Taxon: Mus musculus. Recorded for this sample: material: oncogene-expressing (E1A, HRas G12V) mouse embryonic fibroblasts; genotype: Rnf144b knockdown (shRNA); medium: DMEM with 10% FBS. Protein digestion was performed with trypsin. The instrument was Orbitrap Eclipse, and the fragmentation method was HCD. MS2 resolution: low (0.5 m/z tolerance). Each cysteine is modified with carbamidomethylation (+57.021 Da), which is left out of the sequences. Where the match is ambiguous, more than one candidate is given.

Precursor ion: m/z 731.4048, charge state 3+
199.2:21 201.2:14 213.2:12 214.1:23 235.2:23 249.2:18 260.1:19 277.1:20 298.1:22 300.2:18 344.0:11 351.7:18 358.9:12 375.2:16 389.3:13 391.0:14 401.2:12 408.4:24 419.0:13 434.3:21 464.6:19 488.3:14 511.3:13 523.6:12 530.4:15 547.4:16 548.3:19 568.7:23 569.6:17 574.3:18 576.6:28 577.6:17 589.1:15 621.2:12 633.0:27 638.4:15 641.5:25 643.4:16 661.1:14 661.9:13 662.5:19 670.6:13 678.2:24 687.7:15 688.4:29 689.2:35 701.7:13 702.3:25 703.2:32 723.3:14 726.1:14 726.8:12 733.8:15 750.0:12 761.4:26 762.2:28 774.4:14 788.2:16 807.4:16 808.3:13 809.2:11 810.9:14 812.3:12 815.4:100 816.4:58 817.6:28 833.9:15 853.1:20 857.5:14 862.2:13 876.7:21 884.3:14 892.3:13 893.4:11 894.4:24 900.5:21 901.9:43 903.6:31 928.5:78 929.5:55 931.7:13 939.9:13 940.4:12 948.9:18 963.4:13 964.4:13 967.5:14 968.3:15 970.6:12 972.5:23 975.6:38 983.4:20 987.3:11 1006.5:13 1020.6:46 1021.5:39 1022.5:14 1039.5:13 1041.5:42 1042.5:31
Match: RFDEPGLILMGFKPTVMLK
Certainty: 0.99
Modifications: none; Formula: C102H166N24O25S2; Calculated monoisotopic mass: 2191.1897 Da; Mass error: +1.3 ppm; Explained intensity: 29%; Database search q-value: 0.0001; Protein: X-ray repair cross-complementing protein 6 (Xrcc6, P23475); Organism: Mus musculus; Precursor neutral mass: 2191.193 Da
Ion assignments: y(2) (260.1) | b(7)++ (408.4) | b(4) (548.3) | y(10)++ (576.6) | y(11)++ (633.0) | y(6) (688.4) | b(12)++ or y(12)++ (689.2) | b(6) (702.3) | b(7) (815.4) | b(16)++ (901.9) | b(8) (928.5) | b(8) 13C (929.5) | y(9) (1020.6) | b(9) (1041.5) | b(9) 13C (1042.5)